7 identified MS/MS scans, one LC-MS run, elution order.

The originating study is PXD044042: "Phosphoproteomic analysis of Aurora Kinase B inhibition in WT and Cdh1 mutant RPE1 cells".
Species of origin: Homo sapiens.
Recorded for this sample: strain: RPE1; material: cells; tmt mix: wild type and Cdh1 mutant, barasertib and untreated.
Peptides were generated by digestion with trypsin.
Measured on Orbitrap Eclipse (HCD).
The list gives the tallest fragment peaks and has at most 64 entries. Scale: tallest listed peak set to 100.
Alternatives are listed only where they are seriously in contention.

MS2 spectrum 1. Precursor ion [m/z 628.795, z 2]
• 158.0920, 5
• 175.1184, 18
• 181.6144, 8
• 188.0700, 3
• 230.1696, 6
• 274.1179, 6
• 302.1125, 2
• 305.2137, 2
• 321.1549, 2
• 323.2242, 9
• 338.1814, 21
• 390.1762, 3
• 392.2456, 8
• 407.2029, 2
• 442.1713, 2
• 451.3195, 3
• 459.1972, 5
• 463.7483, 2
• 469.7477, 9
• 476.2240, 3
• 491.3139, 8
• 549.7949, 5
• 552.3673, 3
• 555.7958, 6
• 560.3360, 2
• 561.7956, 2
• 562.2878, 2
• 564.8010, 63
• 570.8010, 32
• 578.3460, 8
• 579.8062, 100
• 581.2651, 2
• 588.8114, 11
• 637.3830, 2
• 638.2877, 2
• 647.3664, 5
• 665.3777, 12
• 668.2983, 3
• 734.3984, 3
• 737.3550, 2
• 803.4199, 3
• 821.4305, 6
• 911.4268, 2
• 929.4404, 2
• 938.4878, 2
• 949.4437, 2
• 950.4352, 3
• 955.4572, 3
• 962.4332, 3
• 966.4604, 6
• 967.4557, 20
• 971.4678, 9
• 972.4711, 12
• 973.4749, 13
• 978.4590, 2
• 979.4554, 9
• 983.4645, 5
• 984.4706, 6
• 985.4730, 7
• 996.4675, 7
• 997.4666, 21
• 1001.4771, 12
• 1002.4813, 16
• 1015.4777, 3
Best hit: (tmtpro)-SVSSSS(ph)YR
Estimated confidence: good
Runners-up: (tmtpro)-SVSSS(ph)SYR, speculative
The site of the modification is ambiguous.
Bond coverage: 6 of 7
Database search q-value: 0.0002
Protein's organism: Homo sapiens
Identified fragments (first sequence):
• 158.0920, 5 = y1-NH3
• 175.1184, 18 = y1
• 181.6144, 8 = ?
• 188.0700, 3 = ?
• 230.1696, 6 = ?
• 274.1179, 6 = ?
• 302.1125, 2 = ?
• 305.2137, 2 = whole tag
• 321.1549, 2 = y2-NH3
• 323.2242, 9 = ?
• 338.1814, 21 = y2
• 390.1762, 3 = ?
• 392.2456, 8 = b1
• 407.2029, 2 = y3-H3PO4
• 442.1713, 2 = ?
• 451.3195, 3 = ?
• 459.1972, 5 = ?
• 463.7483, 2 = ?
• 469.7477, 9 = ?
• 476.2240, 3 = ?
• 491.3139, 8 = b2
• 549.7949, 5 = ?
• 552.3673, 3 = ?
• 555.7958, 6 = ?
• 560.3360, 2 = b3-H2O
• 561.7956, 2 = ?
• 562.2878, 2 = ?
• 564.8010, 63 = ?
• 570.8010, 32 = ?
• 578.3460, 8 = b3
• 579.8062, 100 = prec-H3PO4^2
• 581.2651, 2 = y5-H3PO4
• 588.8114, 11 = ?
• 637.3830, 2 = a4
• 638.2877, 2 = ?
• 647.3664, 5 = b4-H2O
• 665.3777, 12 = b4
• 668.2983, 3 = y6-H3PO4
• 734.3984, 3 = b5-H2O
• 737.3550, 2 = ?
• 803.4199, 3 = ?
• 821.4305, 6 = b6-H3PO4
• 911.4268, 2 = ?
• 929.4404, 2 = ?
• 938.4878, 2 = ?
• 949.4437, 2 = ?
• 950.4352, 3 = ?
• 955.4572, 3 = ?
• 962.4332, 3 = ?
• 966.4604, 6 = ?
• 967.4557, 20 = ?
• 971.4678, 9 = ?
• 972.4711, 12 = ?
• 973.4749, 13 = ?
• 978.4590, 2 = ?
• 979.4554, 9 = ?
• 983.4645, 5 = ?
• 984.4706, 6 = ?
• 985.4730, 7 = ?
• 996.4675, 7 = ?
• 997.4666, 21 = ?
• 1001.4771, 12 = ?
• 1002.4813, 16 = ?
• 1015.4777, 3 = ?

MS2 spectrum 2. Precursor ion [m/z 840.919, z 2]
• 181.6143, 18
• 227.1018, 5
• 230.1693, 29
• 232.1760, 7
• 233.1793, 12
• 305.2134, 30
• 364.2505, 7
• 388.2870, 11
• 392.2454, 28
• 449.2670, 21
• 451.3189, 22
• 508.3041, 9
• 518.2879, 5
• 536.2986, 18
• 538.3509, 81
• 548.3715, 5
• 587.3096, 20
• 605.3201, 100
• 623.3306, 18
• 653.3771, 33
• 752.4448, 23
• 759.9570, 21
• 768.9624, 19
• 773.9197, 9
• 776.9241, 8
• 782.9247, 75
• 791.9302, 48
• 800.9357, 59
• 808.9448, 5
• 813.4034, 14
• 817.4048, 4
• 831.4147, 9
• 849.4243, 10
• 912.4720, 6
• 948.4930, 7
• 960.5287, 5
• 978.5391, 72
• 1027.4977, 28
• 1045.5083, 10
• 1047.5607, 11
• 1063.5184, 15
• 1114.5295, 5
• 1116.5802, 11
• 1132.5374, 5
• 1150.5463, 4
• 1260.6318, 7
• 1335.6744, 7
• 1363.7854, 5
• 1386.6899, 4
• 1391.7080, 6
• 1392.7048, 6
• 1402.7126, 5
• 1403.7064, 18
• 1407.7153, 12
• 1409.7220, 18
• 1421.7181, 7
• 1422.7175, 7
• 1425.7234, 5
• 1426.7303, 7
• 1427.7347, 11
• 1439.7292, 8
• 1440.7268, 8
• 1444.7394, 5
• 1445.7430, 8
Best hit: (tmtpro)-SGSS(ph)PEVDSK(tmtpro)
Estimated confidence: firm
Bond coverage: 8 of 9
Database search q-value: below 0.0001
Protein's organism: Homo sapiens
Identified fragments:
• 181.6143, 18 = ?
• 227.1018, 5 = PE internal
• 230.1693, 29 = ?
• 232.1760, 7 = ?
• 233.1793, 12 = ?
• 305.2134, 30 = whole tag
• 364.2505, 7 = a1
• 388.2870, 11 = ?
• 392.2454, 28 = b1
• 449.2670, 21 = b2
• 451.3189, 22 = y1
• 508.3041, 9 = a3
• 518.2879, 5 = b3-H2O
• 536.2986, 18 = b3
• 538.3509, 81 = y2
• 548.3715, 5 = ?
• 587.3096, 20 = ?
• 605.3201, 100 = b4-H3PO4
• 623.3306, 18 = ?
• 653.3771, 33 = y3
• 752.4448, 23 = y4
• 759.9570, 21 = ?
• 768.9624, 19 = ?
• 773.9197, 9 = ?
• 776.9241, 8 = ?
• 782.9247, 75 = ?
• 791.9302, 48 = prec-H3PO4^2
• 800.9357, 59 = ?
• 808.9448, 5 = ?
• 813.4034, 14 = ?
• 817.4048, 4 = ?
• 831.4147, 9 = b6-H3PO4
• 849.4243, 10 = ?
• 912.4720, 6 = ?
• 948.4930, 7 = ?
• 960.5287, 5 = y6-H2O
• 978.5391, 72 = y6
• 1027.4977, 28 = ?
• 1045.5083, 10 = b8-H3PO4
• 1047.5607, 11 = y7-H3PO4
• 1063.5184, 15 = ?
• 1114.5295, 5 = ?
• 1116.5802, 11 = ?
• 1132.5374, 5 = b9-H3PO4
• 1150.5463, 4 = ?
• 1260.6318, 7 = ?
• 1335.6744, 7 = ?
• 1363.7854, 5 = ?
• 1386.6899, 4 = ?
• 1391.7080, 6 = ?
• 1392.7048, 6 = ?
• 1402.7126, 5 = ?
• 1403.7064, 18 = ?
• 1407.7153, 12 = ?
• 1409.7220, 18 = ?
• 1421.7181, 7 = ?
• 1422.7175, 7 = ?
• 1425.7234, 5 = ?
• 1426.7303, 7 = ?
• 1427.7347, 11 = ?
• 1439.7292, 8 = ?
• 1440.7268, 8 = ?
• 1444.7394, 5 = ?
• 1445.7430, 8 = ?

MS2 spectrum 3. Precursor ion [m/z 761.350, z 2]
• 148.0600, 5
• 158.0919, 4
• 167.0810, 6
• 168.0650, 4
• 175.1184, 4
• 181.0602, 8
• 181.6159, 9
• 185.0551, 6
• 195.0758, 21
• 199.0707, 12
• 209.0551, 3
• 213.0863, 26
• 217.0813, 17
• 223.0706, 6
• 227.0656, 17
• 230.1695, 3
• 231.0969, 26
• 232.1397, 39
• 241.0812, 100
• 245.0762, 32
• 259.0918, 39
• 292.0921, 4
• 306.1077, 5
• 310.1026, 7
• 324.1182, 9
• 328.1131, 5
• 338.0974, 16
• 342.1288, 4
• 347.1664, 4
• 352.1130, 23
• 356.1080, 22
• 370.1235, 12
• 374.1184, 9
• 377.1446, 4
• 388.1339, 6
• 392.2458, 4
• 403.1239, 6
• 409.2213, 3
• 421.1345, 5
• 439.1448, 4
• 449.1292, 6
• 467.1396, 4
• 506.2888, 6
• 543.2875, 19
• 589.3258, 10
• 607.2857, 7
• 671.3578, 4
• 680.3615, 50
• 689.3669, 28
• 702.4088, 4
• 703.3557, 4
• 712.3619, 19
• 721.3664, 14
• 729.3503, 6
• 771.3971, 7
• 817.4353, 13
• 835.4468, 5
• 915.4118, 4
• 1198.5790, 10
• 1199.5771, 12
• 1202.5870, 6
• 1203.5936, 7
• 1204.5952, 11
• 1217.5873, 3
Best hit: (tmtpro)-SNT(ph)LDIM(ox)DGR
Estimated confidence: good
Bond coverage: 6 of 9
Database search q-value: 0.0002
Protein's organism: Homo sapiens
Identified fragments:
• 148.0600, 5 = ?
• 158.0919, 4 = y1-NH3
• 167.0810, 6 = ?
• 168.0650, 4 = ?
• 175.1184, 4 = y1
• 181.0602, 8 = ?
• 181.6159, 9 = ?
• 185.0551, 6 = ?
• 195.0758, 21 = ?
• 199.0707, 12 = ?
• 209.0551, 3 = ?
• 213.0863, 26 = ?
• 217.0813, 17 = ?
• 223.0706, 6 = ?
• 227.0656, 17 = ?
• 230.1695, 3 = ?
• 231.0969, 26 = ?
• 232.1397, 39 = y2
• 241.0812, 100 = ?
• 245.0762, 32 = ?
• 259.0918, 39 = ?
• 292.0921, 4 = ?
• 306.1077, 5 = ?
• 310.1026, 7 = ?
• 324.1182, 9 = ?
• 328.1131, 5 = ?
• 338.0974, 16 = ?
• 342.1288, 4 = ?
• 347.1664, 4 = y3
• 352.1130, 23 = ?
• 356.1080, 22 = ?
• 370.1235, 12 = ?
• 374.1184, 9 = ?
• 377.1446, 4 = ?
• 388.1339, 6 = ?
• 392.2458, 4 = b1
• 403.1239, 6 = ?
• 409.2213, 3 = ?
• 421.1345, 5 = ?
• 439.1448, 4 = ?
• 449.1292, 6 = ?
• 467.1396, 4 = ?
• 506.2888, 6 = b2
• 543.2875, 19 = y5-CH4SO
• 589.3258, 10 = b3-H3PO4
• 607.2857, 7 = y5
• 671.3578, 4 = ?
• 680.3615, 50 = ?
• 689.3669, 28 = ?
• 702.4088, 4 = b4-H3PO4
• 703.3557, 4 = ?
• 712.3619, 19 = prec-H3PO4^2
• 721.3664, 14 = ?
• 729.3503, 6 = prec-CH4SO^2
• 771.3971, 7 = y7-CH4SO
• 817.4353, 13 = b5-H3PO4
• 835.4468, 5 = ?
• 915.4118, 4 = b5
• 1198.5790, 10 = ?
• 1199.5771, 12 = ?
• 1202.5870, 6 = ?
• 1203.5936, 7 = ?
• 1204.5952, 11 = ?
• 1217.5873, 3 = ?

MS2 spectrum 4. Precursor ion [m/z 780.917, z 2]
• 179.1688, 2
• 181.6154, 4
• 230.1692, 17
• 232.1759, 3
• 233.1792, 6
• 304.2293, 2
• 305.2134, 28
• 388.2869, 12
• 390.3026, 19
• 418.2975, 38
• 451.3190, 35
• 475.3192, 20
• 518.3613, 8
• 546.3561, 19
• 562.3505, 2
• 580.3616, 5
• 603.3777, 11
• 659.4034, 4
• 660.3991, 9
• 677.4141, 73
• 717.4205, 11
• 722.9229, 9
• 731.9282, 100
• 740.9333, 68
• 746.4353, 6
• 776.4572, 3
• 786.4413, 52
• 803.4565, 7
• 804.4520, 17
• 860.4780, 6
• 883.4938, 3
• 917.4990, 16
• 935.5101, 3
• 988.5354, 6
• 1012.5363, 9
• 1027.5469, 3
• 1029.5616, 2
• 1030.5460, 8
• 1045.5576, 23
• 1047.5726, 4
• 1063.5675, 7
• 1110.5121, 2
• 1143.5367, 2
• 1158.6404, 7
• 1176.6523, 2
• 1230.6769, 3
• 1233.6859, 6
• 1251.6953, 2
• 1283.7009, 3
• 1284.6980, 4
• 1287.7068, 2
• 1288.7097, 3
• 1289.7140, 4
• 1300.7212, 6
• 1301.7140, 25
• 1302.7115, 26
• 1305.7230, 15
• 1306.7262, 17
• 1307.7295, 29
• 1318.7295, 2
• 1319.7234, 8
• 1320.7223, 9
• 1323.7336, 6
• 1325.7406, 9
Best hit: (tmtpro)-LGAGGGS(ph)PEK(tmtpro)
Estimated confidence: firm
Bond coverage: 9 of 9
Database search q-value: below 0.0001
Protein's organism: Homo sapiens
Identified fragments:
• 179.1688, 2 = ?
• 181.6154, 4 = ?
• 230.1692, 17 = ?
• 232.1759, 3 = ?
• 233.1792, 6 = ?
• 304.2293, 2 = ?
• 305.2134, 28 = whole tag
• 388.2869, 12 = ?
• 390.3026, 19 = a1
• 418.2975, 38 = b1
• 451.3190, 35 = y1
• 475.3192, 20 = b2
• 518.3613, 8 = a3
• 546.3561, 19 = b3
• 562.3505, 2 = y2-H2O
• 580.3616, 5 = y2
• 603.3777, 11 = b4
• 659.4034, 4 = y3-H2O
• 660.3991, 9 = b5
• 677.4141, 73 = y3
• 717.4205, 11 = b6
• 722.9229, 9 = ?
• 731.9282, 100 = prec-H3PO4^2
• 740.9333, 68 = ?
• 746.4353, 6 = y4-H3PO4
• 776.4572, 3 = ?
• 786.4413, 52 = b7-H3PO4
• 803.4565, 7 = y5-H3PO4
• 804.4520, 17 = ?
• 860.4780, 6 = y6-H3PO4
• 883.4938, 3 = b8-H3PO4
• 917.4990, 16 = y7-H3PO4
• 935.5101, 3 = ?
• 988.5354, 6 = y8-H3PO4
• 1012.5363, 9 = b9-H3PO4
• 1027.5469, 3 = ?
• 1029.5616, 2 = ?
• 1030.5460, 8 = ?
• 1045.5576, 23 = y9-H3PO4
• 1047.5726, 4 = ?
• 1063.5675, 7 = ?
• 1110.5121, 2 = b9
• 1143.5367, 2 = y9
• 1158.6404, 7 = ?
• 1176.6523, 2 = ?
• 1230.6769, 3 = ?
• 1233.6859, 6 = ?
• 1251.6953, 2 = ?
• 1283.7009, 3 = ?
• 1284.6980, 4 = ?
• 1287.7068, 2 = ?
• 1288.7097, 3 = ?
• 1289.7140, 4 = ?
• 1300.7212, 6 = ?
• 1301.7140, 25 = ?
• 1302.7115, 26 = ?
• 1305.7230, 15 = ?
• 1306.7262, 17 = ?
• 1307.7295, 29 = ?
• 1318.7295, 2 = ?
• 1319.7234, 8 = ?
• 1320.7223, 9 = ?
• 1323.7336, 6 = ?
• 1325.7406, 9 = ?

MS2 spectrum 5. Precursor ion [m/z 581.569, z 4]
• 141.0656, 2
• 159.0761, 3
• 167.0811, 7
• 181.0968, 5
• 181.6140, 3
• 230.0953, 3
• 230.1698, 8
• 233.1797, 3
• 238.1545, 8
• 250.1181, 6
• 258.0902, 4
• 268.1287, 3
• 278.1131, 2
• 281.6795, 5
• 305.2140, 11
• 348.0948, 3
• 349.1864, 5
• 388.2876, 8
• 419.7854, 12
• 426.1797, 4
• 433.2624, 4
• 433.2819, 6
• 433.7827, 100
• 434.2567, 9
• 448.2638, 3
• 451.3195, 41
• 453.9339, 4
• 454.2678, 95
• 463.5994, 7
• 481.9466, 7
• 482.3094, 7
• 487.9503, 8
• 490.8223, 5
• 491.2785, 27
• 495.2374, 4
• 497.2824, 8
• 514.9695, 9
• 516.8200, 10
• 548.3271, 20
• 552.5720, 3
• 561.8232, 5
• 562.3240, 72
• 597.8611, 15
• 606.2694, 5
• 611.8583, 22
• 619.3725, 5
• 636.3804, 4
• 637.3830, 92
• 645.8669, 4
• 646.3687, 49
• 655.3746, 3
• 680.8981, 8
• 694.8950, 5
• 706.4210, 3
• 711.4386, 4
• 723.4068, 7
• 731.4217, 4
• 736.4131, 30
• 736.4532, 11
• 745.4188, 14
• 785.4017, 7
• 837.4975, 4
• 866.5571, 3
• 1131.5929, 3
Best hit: (tmtpro)-EK(tmtpro)PC(cam)VS(ph)PTVGEK(tmtpro)
Estimated confidence: firm
Bond coverage: 9 of 11
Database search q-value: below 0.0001
Protein's organism: Homo sapiens
Identified fragments:
• 141.0656, 2 = ?
• 159.0761, 3 = ?
• 167.0811, 7 = ?
• 181.0968, 5 = ?
• 181.6140, 3 = ?
• 230.0953, 3 = PC(cam)-CO internal
• 230.1698, 8 = ?
• 233.1797, 3 = ?
• 238.1545, 8 = ?
• 250.1181, 6 = ?
• 258.0902, 4 = PC(cam) internal
• 268.1287, 3 = ?
• 278.1131, 2 = ?
• 281.6795, 5 = y2-H2O^2
• 305.2140, 11 = whole tag
• 348.0948, 3 = ?
• 349.1864, 5 = ?
• 388.2876, 8 = ?
• 419.7854, 12 = ?
• 426.1797, 4 = ?
• 433.2624, 4 = ?
• 433.2819, 6 = ?
• 433.7827, 100 = b2^2
• 434.2567, 9 = b1
• 448.2638, 3 = ?
• 451.3195, 41 = y1
• 453.9339, 4 = ?
• 454.2678, 95 = ?
• 463.5994, 7 = ?
• 481.9466, 7 = ?
• 482.3094, 7 = b3^2
• 487.9503, 8 = ?
• 490.8223, 5 = ?
• 491.2785, 27 = ?
• 495.2374, 4 = ?
• 497.2824, 8 = ?
• 514.9695, 9 = ?
• 516.8200, 10 = ?
• 548.3271, 20 = ?
• 552.5720, 3 = ?
• 561.8232, 5 = ?
• 562.3240, 72 = b4^2
• 597.8611, 15 = ?
• 606.2694, 5 = ?
• 611.8583, 22 = b5^2
• 619.3725, 5 = y3-H2O
• 636.3804, 4 = ?
• 637.3830, 92 = y3
• 645.8669, 4 = ?
• 646.3687, 49 = b6-H3PO4^2
• 655.3746, 3 = ?
• 680.8981, 8 = ?
• 694.8950, 5 = b7-H3PO4^2
• 706.4210, 3 = ?
• 711.4386, 4 = ?
• 723.4068, 7 = ?
• 731.4217, 4 = ?
• 736.4131, 30 = ?
• 736.4532, 11 = y4
• 745.4188, 14 = b8-H3PO4^2
• 785.4017, 7 = b8-H2O^2
• 837.4975, 4 = y5
• 866.5571, 3 = b2
• 1131.5929, 3 = ?

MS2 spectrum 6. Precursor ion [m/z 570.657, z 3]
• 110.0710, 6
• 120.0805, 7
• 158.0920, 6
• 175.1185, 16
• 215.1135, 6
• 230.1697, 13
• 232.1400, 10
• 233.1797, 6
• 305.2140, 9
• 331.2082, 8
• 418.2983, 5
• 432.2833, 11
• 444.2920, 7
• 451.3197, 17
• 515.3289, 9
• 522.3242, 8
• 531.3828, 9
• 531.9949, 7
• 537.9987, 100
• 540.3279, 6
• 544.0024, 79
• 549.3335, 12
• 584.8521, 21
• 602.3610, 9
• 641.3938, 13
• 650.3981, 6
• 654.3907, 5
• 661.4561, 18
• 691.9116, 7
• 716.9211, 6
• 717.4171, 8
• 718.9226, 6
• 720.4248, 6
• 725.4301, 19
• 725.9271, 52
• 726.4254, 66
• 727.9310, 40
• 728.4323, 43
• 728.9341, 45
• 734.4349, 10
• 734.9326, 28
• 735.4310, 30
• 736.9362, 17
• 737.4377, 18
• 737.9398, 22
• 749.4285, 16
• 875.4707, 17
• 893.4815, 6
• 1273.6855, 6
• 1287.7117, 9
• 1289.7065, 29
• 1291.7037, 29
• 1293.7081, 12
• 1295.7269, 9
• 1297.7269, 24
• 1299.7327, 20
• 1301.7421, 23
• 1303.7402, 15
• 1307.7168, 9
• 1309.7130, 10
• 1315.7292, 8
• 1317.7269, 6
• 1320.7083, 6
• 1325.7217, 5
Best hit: (tmtpro)-K(tmtpro)GS(ph)FSALVGR
Estimated confidence: firm
Bond coverage: 7 of 9
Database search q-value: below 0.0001
Protein's organism: Homo sapiens
Identified fragments:
• 110.0710, 6 = ?
• 120.0805, 7 = immonium F
• 158.0920, 6 = y1-NH3
• 175.1185, 16 = y1
• 215.1135, 6 = y2-NH3
• 230.1697, 13 = ?
• 232.1400, 10 = y2
• 233.1797, 6 = ?
• 305.2140, 9 = whole tag
• 331.2082, 8 = y3
• 418.2983, 5 = ?
• 432.2833, 11 = b3-H3PO4^2
• 444.2920, 7 = y4
• 451.3197, 17 = ?
• 515.3289, 9 = y5
• 522.3242, 8 = ?
• 531.3828, 9 = ?
• 531.9949, 7 = ?
• 537.9987, 100 = prec-H3PO4^3
• 540.3279, 6 = ?
• 544.0024, 79 = ?
• 549.3335, 12 = b5-H3PO4^2
• 584.8521, 21 = b6-H3PO4^2
• 602.3610, 9 = y6
• 641.3938, 13 = b7-H3PO4^2
• 650.3981, 6 = ?
• 654.3907, 5 = ?
• 661.4561, 18 = ?
• 691.9116, 7 = ?
• 716.9211, 6 = ?
• 717.4171, 8 = ?
• 718.9226, 6 = ?
• 720.4248, 6 = ?
• 725.4301, 19 = ?
• 725.9271, 52 = ?
• 726.4254, 66 = ?
• 727.9310, 40 = ?
• 728.4323, 43 = ?
• 728.9341, 45 = ?
• 734.4349, 10 = ?
• 734.9326, 28 = ?
• 735.4310, 30 = ?
• 736.9362, 17 = ?
• 737.4377, 18 = ?
• 737.9398, 22 = ?
• 749.4285, 16 = y7
• 875.4707, 17 = y9-H3PO4
• 893.4815, 6 = ?
• 1273.6855, 6 = ?
• 1287.7117, 9 = ?
• 1289.7065, 29 = ?
• 1291.7037, 29 = ?
• 1293.7081, 12 = ?
• 1295.7269, 9 = ?
• 1297.7269, 24 = ?
• 1299.7327, 20 = ?
• 1301.7421, 23 = ?
• 1303.7402, 15 = ?
• 1307.7168, 9 = ?
• 1309.7130, 10 = ?
• 1315.7292, 8 = ?
• 1317.7269, 6 = ?
• 1320.7083, 6 = ?
• 1325.7217, 5 = ?

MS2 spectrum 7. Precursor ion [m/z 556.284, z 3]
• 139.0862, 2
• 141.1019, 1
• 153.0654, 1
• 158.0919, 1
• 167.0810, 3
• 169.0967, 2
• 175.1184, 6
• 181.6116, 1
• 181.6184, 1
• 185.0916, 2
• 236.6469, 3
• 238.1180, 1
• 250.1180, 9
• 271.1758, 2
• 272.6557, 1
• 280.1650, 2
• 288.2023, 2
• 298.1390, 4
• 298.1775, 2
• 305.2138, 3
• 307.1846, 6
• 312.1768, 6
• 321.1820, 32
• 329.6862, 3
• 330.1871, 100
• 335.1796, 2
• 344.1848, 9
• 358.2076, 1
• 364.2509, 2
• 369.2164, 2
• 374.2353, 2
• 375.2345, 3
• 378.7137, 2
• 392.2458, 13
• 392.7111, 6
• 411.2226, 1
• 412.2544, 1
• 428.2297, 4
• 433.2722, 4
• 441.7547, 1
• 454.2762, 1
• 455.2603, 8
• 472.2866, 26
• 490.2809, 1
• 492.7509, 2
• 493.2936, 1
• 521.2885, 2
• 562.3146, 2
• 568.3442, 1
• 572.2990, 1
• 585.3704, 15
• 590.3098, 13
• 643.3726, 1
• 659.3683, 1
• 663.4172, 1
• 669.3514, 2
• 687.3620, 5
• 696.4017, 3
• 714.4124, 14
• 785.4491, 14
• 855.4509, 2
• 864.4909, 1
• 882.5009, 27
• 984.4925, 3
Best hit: (tmtpro)-SES(ph)PPAELPSLR
Estimated confidence: firm
Bond coverage: 11 of 11
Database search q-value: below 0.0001
Protein's organism: Homo sapiens
Identified fragments:
• 139.0862, 2 = ?
• 141.1019, 1 = PA-CO internal
• 153.0654, 1 = ?
• 158.0919, 1 = y1-NH3
• 167.0810, 3 = PS-H2O internal
• 169.0967, 2 = PA internal
• 175.1184, 6 = y1
• 181.6116, 1 = ?
• 181.6184, 1 = ?
• 185.0916, 2 = PS internal
• 236.6469, 3 = y4^2
• 238.1180, 1 = ?
• 250.1180, 9 = ?
• 271.1758, 2 = y2-NH3
• 272.6557, 1 = ?
• 280.1650, 2 = LPS-H2O internal
• 288.2023, 2 = y2
• 298.1390, 4 = PAE internal
• 298.1775, 2 = LPS internal
• 305.2138, 3 = whole tag
• 307.1846, 6 = ?
• 312.1768, 6 = ?
• 321.1820, 32 = ?
• 329.6862, 3 = ?
• 330.1871, 100 = ?
• 335.1796, 2 = ?
• 344.1848, 9 = ?
• 358.2076, 1 = y3-NH3
• 364.2509, 2 = a1
• 369.2164, 2 = ?
• 374.2353, 2 = ?
• 375.2345, 3 = y3
• 378.7137, 2 = ?
• 392.2458, 13 = b1
• 392.7111, 6 = ?
• 411.2226, 1 = PAEL internal
• 412.2544, 1 = ?
• 428.2297, 4 = ?
• 433.2722, 4 = ?
• 441.7547, 1 = y8^2
• 454.2762, 1 = y4-H2O
• 455.2603, 8 = y4-NH3
• 472.2866, 26 = y4
• 490.2809, 1 = y9^2
• 492.7509, 2 = ?
• 493.2936, 1 = a2
• 521.2885, 2 = b2
• 562.3146, 2 = ?
• 568.3442, 1 = y5-NH3
• 572.2990, 1 = ?
• 585.3704, 15 = y5
• 590.3098, 13 = b3-H3PO4
• 643.3726, 1 = ?
• 659.3683, 1 = ?
• 663.4172, 1 = ?
• 669.3514, 2 = ?
• 687.3620, 5 = b4-H3PO4
• 696.4017, 3 = y6-H2O
• 714.4124, 14 = y6
• 785.4491, 14 = y7
• 855.4509, 2 = b6-H3PO4
• 864.4909, 1 = y8-H2O
• 882.5009, 27 = y8
• 984.4925, 3 = b7-H3PO4